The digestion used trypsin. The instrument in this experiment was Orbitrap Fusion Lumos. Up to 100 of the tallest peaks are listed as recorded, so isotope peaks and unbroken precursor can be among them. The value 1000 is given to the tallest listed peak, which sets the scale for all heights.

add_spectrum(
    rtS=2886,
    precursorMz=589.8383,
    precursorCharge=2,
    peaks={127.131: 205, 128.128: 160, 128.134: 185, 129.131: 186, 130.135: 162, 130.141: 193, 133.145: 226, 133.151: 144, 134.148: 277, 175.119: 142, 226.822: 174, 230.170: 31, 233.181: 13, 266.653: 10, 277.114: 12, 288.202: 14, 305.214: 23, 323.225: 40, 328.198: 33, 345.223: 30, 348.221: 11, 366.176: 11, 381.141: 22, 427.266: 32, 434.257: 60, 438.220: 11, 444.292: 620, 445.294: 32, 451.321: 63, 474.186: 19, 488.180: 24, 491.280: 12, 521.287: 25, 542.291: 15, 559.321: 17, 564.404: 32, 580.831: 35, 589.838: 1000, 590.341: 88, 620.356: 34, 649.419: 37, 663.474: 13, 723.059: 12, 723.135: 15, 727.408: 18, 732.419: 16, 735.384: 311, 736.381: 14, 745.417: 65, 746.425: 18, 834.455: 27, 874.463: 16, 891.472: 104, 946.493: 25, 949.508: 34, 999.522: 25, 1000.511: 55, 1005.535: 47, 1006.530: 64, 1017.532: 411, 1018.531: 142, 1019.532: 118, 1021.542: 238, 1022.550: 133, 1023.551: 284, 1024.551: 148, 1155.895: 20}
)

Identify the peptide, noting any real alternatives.
[TMTpro]-ESVDVGIR
Probability correct: 99%
Close rivals: -

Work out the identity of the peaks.
- 127.131: reporter ion
- 128.128: reporter ion
- 128.134: reporter ion
- 129.131: reporter ion
- 130.135: reporter ion
- 130.141: reporter ion
- 133.145: reporter ion
- 133.151: reporter ion
- 134.148: reporter ion
- 175.119: y1+
- 288.202: y2+
- 305.214: tag ion
- 328.198: y3-NH3+
- 345.223: y3+
- 427.266: y4-NH3+
- 434.257: b1+
- 444.292: y4+
- 445.294: y4+ isotope
- 521.287: b2+
- 542.291: y5-NH3+
- 559.321: y5+
- 580.831: precursor-H2O++
- 589.838: precursor++
- 590.341: precursor++ isotope
- 620.356: b3+
- 727.408: y7-H2O+
- 735.384: b4+
- 736.381: b4+ isotope
- 745.417: y7+
- 746.425: y7+ isotope
- 834.455: b5+
- 891.472: b6+

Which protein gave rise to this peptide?
Transcriptional regulator (lysR, Q6MP58), residues 152 to 159.